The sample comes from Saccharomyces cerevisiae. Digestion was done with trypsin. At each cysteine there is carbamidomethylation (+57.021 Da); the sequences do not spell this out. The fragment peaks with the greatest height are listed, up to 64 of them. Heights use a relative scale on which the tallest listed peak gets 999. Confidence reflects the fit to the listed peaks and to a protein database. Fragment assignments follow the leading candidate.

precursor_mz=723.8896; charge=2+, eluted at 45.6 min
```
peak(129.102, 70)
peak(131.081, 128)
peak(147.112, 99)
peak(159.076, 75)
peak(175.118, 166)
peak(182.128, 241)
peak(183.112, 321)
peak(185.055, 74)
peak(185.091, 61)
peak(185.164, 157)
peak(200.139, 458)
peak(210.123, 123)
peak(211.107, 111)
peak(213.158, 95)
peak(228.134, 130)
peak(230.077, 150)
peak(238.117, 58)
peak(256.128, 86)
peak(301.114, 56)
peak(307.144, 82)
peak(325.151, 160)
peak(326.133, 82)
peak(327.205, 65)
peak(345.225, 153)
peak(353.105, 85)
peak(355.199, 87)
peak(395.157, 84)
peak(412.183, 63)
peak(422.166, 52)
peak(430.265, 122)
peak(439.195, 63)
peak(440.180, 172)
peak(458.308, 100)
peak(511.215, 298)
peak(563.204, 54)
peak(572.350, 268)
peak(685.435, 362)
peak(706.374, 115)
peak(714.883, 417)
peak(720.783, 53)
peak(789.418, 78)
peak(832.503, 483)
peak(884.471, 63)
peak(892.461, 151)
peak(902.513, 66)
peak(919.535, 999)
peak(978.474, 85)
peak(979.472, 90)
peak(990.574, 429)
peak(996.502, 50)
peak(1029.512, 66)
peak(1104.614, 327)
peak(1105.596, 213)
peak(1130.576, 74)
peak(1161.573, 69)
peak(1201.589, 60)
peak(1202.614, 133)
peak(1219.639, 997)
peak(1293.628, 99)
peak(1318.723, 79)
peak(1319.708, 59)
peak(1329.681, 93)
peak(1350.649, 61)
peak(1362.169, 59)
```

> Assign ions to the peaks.
175.12 is y1, 345.23 is y3, 458.31 is y4, 572.35 is y5, 685.44 is y6, 832.50 is y7, 919.54 is y8, 990.57 is y9, 1104.61 is y10, 1219.64 is y11, 228.13 is b2, 902.51 is y8-NH3, 1202.61 is y11-NH3, 210.12 is b2-H2O, 211.11 is b2-NH3, 325.15 is b3-H2O, 326.13 is b3-NH3, 439.20 is b4-H2O, 440.18 is b4-NH3, 511.22 is b5-NH3, 200.14 is a2, 714.88 is precursor-H2O(2+), 131.08 is internal AS-CO, 159.08 is internal AS, 230.08 is internal DN, 301.11 is internal DNA

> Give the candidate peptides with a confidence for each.
* QVDNASFLNLGLR (high)